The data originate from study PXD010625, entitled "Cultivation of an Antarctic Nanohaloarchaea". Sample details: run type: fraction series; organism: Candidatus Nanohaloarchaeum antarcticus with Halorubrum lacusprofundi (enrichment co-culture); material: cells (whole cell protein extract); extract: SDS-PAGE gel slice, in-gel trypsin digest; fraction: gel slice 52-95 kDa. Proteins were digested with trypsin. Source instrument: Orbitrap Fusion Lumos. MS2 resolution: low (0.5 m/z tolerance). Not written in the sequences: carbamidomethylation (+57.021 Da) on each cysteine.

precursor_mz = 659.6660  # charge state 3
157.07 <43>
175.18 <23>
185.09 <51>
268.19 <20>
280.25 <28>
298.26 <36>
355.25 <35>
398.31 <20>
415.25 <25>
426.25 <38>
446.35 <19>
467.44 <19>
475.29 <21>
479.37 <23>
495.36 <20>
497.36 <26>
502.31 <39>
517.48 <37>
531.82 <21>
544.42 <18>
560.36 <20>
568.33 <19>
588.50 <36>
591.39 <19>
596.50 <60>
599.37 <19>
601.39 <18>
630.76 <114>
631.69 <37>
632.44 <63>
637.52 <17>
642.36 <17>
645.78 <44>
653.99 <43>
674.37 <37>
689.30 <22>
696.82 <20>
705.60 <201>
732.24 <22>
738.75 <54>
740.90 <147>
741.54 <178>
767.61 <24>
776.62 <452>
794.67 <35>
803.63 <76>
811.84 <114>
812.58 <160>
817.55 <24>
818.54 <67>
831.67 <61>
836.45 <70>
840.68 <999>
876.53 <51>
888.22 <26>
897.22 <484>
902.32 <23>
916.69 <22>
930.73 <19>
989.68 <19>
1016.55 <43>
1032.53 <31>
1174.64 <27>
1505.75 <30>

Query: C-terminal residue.
Arginine, R.

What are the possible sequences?
SPLGAAAFAGTPFDIDRDR, secure

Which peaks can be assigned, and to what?
175.18	y1+
446.35	y3+
674.37	y5+
517.48	y8++
596.50	y10++
705.60	y12++
740.90	y13++
776.62	y14++
811.84	y15++
840.68	y16++
897.22	y17++
630.76	y18+++
185.09	b2+
298.26	b3+
355.25	b4+
426.25	b5+
497.36	b6+
568.33	b7+
1016.55	y8-NH3+
280.25	b3-H2O+
479.37	b6-H2O+

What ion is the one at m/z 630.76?
The ion at m/z 630.76 is y18+++, corresponding to the last 18 residues (PLGAAAFAGTPFDIDRDR), charge 3+.

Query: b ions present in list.
b2, b3, b4, b5, b6 and b7.

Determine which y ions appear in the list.
y1, y3, y5, y8, y10, y12, y13, y14, y15, y16, y17 and y18.

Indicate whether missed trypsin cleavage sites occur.
It contains 1, located after R17.